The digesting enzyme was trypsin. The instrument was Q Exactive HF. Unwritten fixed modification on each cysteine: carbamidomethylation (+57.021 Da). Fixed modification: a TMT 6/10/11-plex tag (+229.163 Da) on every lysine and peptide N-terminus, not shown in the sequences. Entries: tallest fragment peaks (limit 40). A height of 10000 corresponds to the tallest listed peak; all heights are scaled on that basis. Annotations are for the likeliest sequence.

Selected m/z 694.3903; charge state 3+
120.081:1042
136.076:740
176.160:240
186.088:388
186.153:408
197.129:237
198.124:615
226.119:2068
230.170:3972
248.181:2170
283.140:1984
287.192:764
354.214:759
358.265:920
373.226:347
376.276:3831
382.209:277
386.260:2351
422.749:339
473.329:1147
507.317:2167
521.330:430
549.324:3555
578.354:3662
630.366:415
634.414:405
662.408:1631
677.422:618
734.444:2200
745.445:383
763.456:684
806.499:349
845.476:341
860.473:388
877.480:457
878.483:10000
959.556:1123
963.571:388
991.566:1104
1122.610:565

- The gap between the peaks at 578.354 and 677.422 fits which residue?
  Observed difference: 99.068. Matching residue: valine (V). Residue mass: 99.068.

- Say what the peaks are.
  {"imm Y": 136.076, "internal QG": 186.088, "internal PQ-CO": 198.124, "internal PQ": 226.119, "tag ion": 230.170, "internal PQG": 283.140, "b1+": 287.192, "a2+": 358.265, "y1+": 376.276, "internal PQGV": 382.209, "b2+": 386.260, "y2+": 507.317, "a3+": 521.330, "b3+": 549.324, "y3+": 578.354, "a4+": 634.414, "b4+": 662.408, "y4+": 677.422, "y5+": 734.444, "b5-H2O+": 745.445, "b5+": 763.456, "y6-NH3+": 845.476, "b6-H2O+": 860.473, "b6+": 878.483, "y7+": 959.556, "a7+": 963.571, "b7+": 991.566, "b8+": 1122.610}

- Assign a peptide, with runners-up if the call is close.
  {"GVYLTDIMPQGVAMK": "99%"}